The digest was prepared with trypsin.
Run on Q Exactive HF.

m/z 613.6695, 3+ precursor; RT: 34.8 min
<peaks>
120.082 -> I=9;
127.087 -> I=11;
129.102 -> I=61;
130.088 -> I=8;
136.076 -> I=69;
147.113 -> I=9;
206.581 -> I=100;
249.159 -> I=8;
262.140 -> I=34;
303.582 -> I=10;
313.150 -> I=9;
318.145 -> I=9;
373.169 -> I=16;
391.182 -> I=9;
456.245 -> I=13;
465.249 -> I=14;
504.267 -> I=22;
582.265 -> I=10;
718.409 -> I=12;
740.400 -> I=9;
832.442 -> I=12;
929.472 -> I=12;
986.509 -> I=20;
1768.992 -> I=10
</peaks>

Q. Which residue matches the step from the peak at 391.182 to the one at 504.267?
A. It works out to 113.085, which fits leucine or isoleucine (L/I) (residue mass 113.084).

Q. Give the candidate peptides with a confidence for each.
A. {"IKAYTYIGPNTIIEDK": 0.99}

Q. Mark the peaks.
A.
147.113 → y1
262.140 → y2
391.182 → y3
504.267 → y4
832.442 → y7
465.249 → y8^2+
986.509 → y9
740.400 → b6
129.102 → y1-18
130.088 → y1-17
373.169 → y3-18
456.245 → y8-18^2+
313.150 → int PNT
136.076 → immonium Y

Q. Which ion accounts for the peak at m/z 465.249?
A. The peak at m/z 465.249 is the ion y8^2+, which here means the last 8 residues (PNTIIEDK), charge 2+.

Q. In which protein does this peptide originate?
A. NDP-sugar synthase (PFDSM3638_04350, A0A5C0XPC4), residues 275 to 290.

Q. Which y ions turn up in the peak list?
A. y1, y2, y3, y4, y7, y8 and y9.

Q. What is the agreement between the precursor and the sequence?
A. The m/z should be 613.6681 in theory, so the error is +2.2 ppm.